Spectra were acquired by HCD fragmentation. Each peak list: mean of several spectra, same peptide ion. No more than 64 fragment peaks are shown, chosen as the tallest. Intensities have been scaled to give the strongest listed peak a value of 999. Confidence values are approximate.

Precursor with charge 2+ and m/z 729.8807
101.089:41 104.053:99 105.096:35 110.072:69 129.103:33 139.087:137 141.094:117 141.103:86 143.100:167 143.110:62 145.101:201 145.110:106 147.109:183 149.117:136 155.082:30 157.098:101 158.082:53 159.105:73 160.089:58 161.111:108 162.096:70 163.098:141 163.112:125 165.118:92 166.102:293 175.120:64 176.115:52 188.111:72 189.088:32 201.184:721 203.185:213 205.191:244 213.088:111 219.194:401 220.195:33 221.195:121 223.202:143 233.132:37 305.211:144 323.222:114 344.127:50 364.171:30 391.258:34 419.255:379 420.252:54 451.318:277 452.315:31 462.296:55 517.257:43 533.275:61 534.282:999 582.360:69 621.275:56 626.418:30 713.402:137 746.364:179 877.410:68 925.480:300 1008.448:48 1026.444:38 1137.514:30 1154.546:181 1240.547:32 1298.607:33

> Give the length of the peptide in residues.
The peptide has 7 residues.

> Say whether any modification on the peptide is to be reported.
Yes, it carries an iTRAQ 8-plex tag on the N-terminus and an iTRAQ 8-plex tag on K7.

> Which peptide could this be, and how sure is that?
(itraq8)-NDPDMMK(itraq8)
P(correct): 99%
Other candidates: -

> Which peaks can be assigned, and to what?
451.318 y1, 582.360 y2, 713.402 y3, 925.480 y5, 419.255 b1, 534.282 b2, 746.364 b4, 877.410 b5, 1008.448 b6, 517.257 b2-NH3, 391.258 a1, 344.127 internal PDM, 104.053 immonium M, 305.211 whole tag, 420.252 b1 isotope, 452.315 y1 isotope

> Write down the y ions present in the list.
y1, y2, y3 and y5.

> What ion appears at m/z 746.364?
The m/z 746.364 peak is b4, meaning the first 4 residues (NDPD), charge 1+.

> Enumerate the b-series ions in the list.
b1, b2, b4, b5 and b6.

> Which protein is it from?
Penicillin-binding protein activator LpoA (lpoA, P45464), residues 216 to 222.